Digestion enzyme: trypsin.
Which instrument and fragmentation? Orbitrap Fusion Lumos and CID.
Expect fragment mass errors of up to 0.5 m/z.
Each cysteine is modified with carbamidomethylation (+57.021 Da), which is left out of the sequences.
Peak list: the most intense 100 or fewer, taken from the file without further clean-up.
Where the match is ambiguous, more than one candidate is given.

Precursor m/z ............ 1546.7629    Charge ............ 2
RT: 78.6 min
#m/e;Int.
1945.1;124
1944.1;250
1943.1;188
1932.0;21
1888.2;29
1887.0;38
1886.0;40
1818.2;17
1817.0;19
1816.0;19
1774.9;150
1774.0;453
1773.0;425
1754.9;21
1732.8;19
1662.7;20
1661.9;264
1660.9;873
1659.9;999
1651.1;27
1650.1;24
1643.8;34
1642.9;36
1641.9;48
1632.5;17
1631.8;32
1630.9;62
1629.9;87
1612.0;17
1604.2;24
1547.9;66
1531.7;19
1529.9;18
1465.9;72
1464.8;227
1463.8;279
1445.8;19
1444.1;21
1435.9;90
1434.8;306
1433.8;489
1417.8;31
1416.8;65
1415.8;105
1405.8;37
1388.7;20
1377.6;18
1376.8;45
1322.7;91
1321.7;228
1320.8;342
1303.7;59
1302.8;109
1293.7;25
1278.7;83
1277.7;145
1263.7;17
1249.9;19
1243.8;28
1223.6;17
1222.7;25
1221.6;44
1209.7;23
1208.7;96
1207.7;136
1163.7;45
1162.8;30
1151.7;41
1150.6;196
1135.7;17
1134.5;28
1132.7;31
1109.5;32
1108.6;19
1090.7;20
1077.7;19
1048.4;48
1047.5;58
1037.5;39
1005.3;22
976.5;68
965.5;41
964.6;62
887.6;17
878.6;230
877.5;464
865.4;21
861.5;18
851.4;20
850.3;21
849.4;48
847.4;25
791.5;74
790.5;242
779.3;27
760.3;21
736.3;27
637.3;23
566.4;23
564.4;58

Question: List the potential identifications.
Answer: VICEYLADWGILPVSVDDAVSPEGGQFR
Estimated confidence: 99%

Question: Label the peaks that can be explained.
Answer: 564.4: y5, 790.5: y7, 877.5: y8, 976.5: y9, 1162.8: y11, 1277.7: y12, 1376.8: y13, 1463.8: y14, 1659.9: y16, 1773.0: y17, 1886.0: y18, 1943.1: y19, 849.4: b7, 964.6: b8, 1150.6: b9, 1207.7: b10, 1320.8: b11, 1433.8: b12, 1629.9: b14, 1816.0: b16, 1641.9: y16-H2O, 1754.9: y17-H2O, 1132.7: b9-H2O, 1302.8: b11-H2O, 1415.8: b12-H2O, 1405.8: a12, 791.5: y7 13C, 850.3: b7 13C, 878.6: y8 13C, 965.5: b8 13C, 1151.7: b9 13C, 1208.7: b10 13C, 1278.7: y12 13C, 1321.7: b11 13C, 1434.8: b12 13C, 1464.8: y14 13C, 1630.9: b14 13C, 1660.9: y16 13C, 1774.0: y17 13C, 1817.0: b16 13C, 1887.0: y18 13C, 1944.1: y19 13C